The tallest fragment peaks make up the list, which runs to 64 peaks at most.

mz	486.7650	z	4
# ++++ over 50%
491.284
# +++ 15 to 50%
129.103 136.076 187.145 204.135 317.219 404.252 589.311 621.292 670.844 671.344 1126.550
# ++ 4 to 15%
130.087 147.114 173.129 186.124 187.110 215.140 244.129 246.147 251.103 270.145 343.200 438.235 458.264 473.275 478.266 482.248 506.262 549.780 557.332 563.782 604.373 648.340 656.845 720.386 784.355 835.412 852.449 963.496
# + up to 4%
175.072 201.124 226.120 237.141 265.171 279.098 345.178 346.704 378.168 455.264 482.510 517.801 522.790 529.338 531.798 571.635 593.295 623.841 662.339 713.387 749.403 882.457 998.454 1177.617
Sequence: TIKDVYDKVDYLSSLGK [0.99]
PTMs: none; Monoisotopic mass: 1943.0252 Da; Error: +2.9 ppm; Matched intensity: 77%; Species: Homo sapiens; Measured neutral mass: 1943.031 Da; Residues whose order the peaks leave open: T1-I2, K3-D4, Y6-V9
Marked peaks: 129.10 y1-H2O, 130.09 y1-NH3, 136.08 imm(Y), 147.11 y1, 173.13 internal LS-CO, 175.07 internal SS, 186.12 y2-H2O, 187.11 y2-NH3, 187.15 a2, 201.12 internal LS, 204.14 y2, 215.14 b2, 237.14 y5-H2O++, 244.13 internal KD, 246.15 y5++, 251.10 internal YD-CO, 279.10 internal YD, 317.22 y3, 343.20 internal KDV, 345.18 internal SSLG, 378.17 internal DVY, 404.25 y4, 458.26 b4, 473.28 y5-H2O, 482.51 precursor-NH3++++, 491.28 y5, 506.26 internal KDVY, 522.79 b9-H2O++, 529.34 a5, 531.80 b9++, 557.33 b5, 589.31 b10++, 604.37 y6, 670.84 b11++, 671.34 b11++ M+1, 882.46 y8, 1177.62 b10

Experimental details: Origin (species): Homo sapiens. The technique used to fragment the peptides was HCD.